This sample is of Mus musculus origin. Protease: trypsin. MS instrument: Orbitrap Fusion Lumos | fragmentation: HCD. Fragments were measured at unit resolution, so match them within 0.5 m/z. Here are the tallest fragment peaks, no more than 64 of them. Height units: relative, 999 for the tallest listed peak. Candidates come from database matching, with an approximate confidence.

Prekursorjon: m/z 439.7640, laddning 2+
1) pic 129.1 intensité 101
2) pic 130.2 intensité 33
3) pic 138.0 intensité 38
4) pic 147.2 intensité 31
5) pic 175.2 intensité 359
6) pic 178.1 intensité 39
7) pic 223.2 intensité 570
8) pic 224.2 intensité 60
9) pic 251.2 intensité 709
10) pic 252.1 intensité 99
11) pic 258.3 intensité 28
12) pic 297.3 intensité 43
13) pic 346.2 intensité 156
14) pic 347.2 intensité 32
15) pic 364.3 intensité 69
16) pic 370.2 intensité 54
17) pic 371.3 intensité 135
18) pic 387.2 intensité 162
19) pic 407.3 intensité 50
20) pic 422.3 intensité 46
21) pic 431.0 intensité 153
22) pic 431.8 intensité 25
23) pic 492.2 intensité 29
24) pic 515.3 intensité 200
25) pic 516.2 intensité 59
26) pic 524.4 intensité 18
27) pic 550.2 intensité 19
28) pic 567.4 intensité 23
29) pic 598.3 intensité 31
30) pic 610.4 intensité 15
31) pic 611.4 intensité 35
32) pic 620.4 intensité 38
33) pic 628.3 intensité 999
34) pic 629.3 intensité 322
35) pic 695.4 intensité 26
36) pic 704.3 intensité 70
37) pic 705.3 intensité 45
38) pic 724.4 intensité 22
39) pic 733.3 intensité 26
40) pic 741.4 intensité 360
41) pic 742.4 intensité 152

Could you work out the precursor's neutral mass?
The expression (m/z − 1.00728) × 2 evaluates to 877.513 Da.

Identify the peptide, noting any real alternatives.
HLLKPDR
Match probability: 98%
Competing matches: none

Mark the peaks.
175.2 -> y1, 223.2 -> a2, 251.2 -> b2, 258.3 -> y4++, 346.2 -> b3-H2O, 364.3 -> b3, 370.2 -> y3-NH3, 371.3 -> y6++, 387.2 -> y3, 431.0 -> precursor-H2O++, 492.2 -> b4, 515.3 -> y4, 516.2 -> y4 isotope, 610.4 -> y5-H2O, 611.4 -> y5-NH3, 628.3 -> y5, 629.3 -> y5 isotope, 704.3 -> b6, 724.4 -> y6-NH3, 741.4 -> y6, 742.4 -> y6 isotope

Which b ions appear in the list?
b2, b3, b4 and b6.

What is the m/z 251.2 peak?
m/z 251.2 is due to b2, that is, the first 2 residues (HL), charge 1+.

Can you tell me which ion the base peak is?
m/z 628.3 is assigned as y5, that is, the last 5 residues (LKPDR), charge 1+.